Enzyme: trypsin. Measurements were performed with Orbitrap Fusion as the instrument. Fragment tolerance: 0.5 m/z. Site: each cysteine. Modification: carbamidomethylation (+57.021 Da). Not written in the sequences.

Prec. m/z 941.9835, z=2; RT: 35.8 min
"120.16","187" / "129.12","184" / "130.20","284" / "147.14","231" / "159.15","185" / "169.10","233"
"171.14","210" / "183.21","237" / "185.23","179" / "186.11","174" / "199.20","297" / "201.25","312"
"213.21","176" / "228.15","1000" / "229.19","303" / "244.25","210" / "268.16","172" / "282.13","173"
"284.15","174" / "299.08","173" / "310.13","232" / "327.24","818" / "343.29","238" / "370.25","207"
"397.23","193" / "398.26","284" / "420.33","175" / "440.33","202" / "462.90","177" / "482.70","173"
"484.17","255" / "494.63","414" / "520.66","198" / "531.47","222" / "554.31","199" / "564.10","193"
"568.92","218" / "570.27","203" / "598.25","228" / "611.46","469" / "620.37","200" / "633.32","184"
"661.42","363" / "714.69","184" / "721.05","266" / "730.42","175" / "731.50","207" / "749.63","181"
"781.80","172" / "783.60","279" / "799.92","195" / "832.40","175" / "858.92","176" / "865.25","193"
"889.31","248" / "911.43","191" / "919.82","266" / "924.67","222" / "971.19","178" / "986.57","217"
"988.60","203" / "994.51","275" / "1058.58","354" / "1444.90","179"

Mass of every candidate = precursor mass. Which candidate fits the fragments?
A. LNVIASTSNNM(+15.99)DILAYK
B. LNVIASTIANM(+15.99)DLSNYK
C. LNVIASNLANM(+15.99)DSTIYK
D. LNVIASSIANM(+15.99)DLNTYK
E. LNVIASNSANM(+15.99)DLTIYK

Answer: C
Count the b and y ions that match: 7 for A, 6 for B, 9 for C, 6 for D and 7 for E.

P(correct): 0.99
Peak identities: 147.14 [y1] | 611.46 [y5] | 494.63 [y8++] | 1058.58 [y9] | 228.15 [b2] | 327.24 [b3] | 440.33 [b4] | 598.25 [b6] | 129.12 [y1-H2O] | 130.20 [y1-NH3] | 299.08 [a3] | 570.27 [a6] | 310.13 [y2 or b3-NH3]